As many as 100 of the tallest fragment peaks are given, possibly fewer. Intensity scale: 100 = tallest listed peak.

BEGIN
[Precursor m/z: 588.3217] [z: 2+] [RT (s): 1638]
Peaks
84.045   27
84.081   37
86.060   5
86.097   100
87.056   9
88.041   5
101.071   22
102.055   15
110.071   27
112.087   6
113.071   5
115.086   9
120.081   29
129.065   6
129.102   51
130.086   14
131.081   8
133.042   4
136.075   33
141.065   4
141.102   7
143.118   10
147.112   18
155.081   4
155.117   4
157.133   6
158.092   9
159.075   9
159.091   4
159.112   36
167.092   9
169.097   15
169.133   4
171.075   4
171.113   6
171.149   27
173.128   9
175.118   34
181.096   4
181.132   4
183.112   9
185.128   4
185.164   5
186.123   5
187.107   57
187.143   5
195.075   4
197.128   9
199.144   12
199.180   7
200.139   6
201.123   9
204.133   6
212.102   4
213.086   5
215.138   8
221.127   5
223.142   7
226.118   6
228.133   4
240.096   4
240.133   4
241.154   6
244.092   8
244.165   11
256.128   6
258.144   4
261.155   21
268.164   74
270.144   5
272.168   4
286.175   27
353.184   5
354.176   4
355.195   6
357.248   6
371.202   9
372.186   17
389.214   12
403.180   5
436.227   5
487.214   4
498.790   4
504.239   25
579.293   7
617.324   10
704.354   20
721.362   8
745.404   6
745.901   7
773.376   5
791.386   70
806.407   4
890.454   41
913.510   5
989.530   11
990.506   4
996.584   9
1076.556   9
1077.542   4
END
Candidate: VSVVSSIDQNK (prob. 0.90)
Modified residues: none
Chemical formula: C49H86N14O19
Calculated monoisotopic mass: 1174.6194 Da
Share of listed intensity explained: 63%
Cleavages seen: 10 of 10
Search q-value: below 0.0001
Protein: Uncharacterized protein (PTTT1_LOCUS51642, A0A8J9SJA4)
Position in protein: 72-82
Organism: Phaeodactylum tricornutum
Order not shown by the fragments: none
Fragment assignments: imm(Q-NH3) at 84.045; imm(K-NH3) at 84.081; imm(L/I) at 86.097; imm(N) at 87.056; imm(Q) at 101.071; y(1)-H2O at 129.102; y(1)-NH3 at 130.086; y(1) at 147.112; a(2) at 159.112; b(2)-H2O at 169.097; internal-VV-CO at 171.149; internal-SI-CO at 173.128; internal-SI-H2O at 183.112; b(2) at 187.107; internal-VV at 199.144; internal-SI at 201.123; internal-DQ at 244.092; y(2) at 261.155; b(3)-H2O at 268.164; b(3) at 286.175; y(3)-H2O at 371.202; y(3)-NH3 at 372.186; y(3) at 389.214; internal-SSID at 403.180; y(4)-NH3 at 487.214; y(4) at 504.239; y(5) at 617.324; y(6) at 704.354; y(7)-H2O at 773.376; y(7) at 791.386; y(8) at 890.454; y(9) at 989.530; y(10) at 1076.556

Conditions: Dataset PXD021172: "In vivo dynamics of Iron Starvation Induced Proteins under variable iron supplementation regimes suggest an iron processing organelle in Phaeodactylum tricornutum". Organism(s): Phaeodactylum tricornutum. Experimental condition: material: cells. For digestion, trypsin was used. The instrument in this experiment was Q Exactive Plus.